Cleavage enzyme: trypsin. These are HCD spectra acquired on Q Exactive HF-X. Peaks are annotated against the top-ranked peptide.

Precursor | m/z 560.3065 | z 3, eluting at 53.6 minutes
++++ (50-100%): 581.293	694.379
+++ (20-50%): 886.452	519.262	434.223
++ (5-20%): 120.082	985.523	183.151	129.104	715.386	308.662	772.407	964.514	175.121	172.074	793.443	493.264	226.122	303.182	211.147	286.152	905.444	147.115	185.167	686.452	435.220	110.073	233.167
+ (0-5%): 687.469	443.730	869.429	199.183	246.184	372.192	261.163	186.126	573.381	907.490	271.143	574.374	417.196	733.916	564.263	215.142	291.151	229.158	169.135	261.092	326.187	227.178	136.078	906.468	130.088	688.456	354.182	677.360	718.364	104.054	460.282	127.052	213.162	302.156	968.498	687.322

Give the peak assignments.
y1	175.12
y2	303.18
y3	434.22
y4	581.29
y4^2	291.15
y5	694.38
y6	793.44
y7	907.49
y8	964.51
b4	372.19
b5	519.26
b6^2	308.66
b7	715.39
b8	772.41
b9	886.45
b9^2	443.73
b10	985.52
b10^2	493.26
y2-17	286.15
y3-17	417.20
y4-17	564.26
b4-18	354.18
b9-17	869.43
b9-17^2	435.22
b10-17	968.50
internal GN	172.07
internal VI-28	185.17
internal VI	213.16
internal IF-28	233.17
internal IF	261.16
internal VGN	271.14
immonium M	104.05
immonium F	120.08

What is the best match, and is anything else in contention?
KAGDFPVGNVIFMQR (fairly high, 90%)

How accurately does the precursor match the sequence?
The error is +18.8 ppm relative to the theoretical m/z of 560.2960.

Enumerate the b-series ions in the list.
b4, b5, b6, b7, b8, b9 and b10.